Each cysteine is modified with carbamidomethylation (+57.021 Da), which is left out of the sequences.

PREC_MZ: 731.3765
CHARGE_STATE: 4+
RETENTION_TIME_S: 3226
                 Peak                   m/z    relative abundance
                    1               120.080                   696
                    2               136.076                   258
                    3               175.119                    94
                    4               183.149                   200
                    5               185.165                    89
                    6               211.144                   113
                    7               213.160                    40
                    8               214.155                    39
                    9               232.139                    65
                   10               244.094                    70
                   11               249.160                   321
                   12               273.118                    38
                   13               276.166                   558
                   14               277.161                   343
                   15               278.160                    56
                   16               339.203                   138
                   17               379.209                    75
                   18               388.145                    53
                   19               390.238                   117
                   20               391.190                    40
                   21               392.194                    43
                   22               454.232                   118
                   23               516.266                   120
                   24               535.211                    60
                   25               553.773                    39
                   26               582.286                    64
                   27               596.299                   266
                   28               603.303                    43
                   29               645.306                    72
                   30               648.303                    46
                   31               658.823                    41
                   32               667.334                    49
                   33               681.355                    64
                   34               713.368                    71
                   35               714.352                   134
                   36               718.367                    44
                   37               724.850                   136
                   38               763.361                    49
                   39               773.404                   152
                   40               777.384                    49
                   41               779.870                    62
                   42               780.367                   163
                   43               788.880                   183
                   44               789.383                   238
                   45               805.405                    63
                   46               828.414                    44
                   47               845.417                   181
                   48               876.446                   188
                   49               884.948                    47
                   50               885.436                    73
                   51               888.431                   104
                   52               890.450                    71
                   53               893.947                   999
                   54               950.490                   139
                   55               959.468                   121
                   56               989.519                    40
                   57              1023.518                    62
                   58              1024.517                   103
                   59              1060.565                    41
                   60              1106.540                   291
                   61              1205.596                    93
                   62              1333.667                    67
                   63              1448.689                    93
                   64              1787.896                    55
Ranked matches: {"IYLVDSGGAFLPLQDQVFADKEHFGR": "99%"}
Formula: C135H200N34O39
Intensity explained: 77%
Cleavages seen: 19 of 25
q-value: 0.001
Precursor neutral mass: 2921.477 Da
Specificity: one end was not made by the enzyme
Peak assignments:
immonium F	120.080
immonium Y	136.076
y1	175.119
int(LP-28)	183.149
int(LV-28)	185.165
int(LP)	211.144
int(LV)	213.160
y2	232.139
int(QD)	244.094
a2	249.160
int(SGGA)	273.118
int(PLQ)	339.203
y3	379.209
b3	390.238
int(PLQD)	454.232
y4	516.266
y9^2	553.773
int(PLQDQ)	582.286
y15^3	596.299
y10^2	603.303
y5	645.306
y11-17^2	658.823
y11^2	667.334
int(PLQDQV)	681.355
y12^2	724.850
y6	773.404
y13-18^2	779.870
y13-17^2	780.367
y13^2	788.880
y13^2 iso1	789.383
b8	805.405
y14^2	845.417
b9	876.446
y15-18^2	884.948
y15-17^2	885.436
y7	888.431
y15^2	893.947
y16^2	950.490
y8	959.468
b10	1023.518
y9	1106.540
y10	1205.596
y11	1333.667
y12	1448.689

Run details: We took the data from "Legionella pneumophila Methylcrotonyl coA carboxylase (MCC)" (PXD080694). The study covers Legionella pneumophila subsp. pneumophila and Legionella pneumophila subsp. pneumophila str. Philadelphia 1. Sample conditions: strain: Philadelphia 1 (ATCC 33152); extract: StrepXT affinity purification, SDS-PAGE gel band. The peptides come from proteins digested with trypsin. Instrument used: Orbitrap Exploris 240.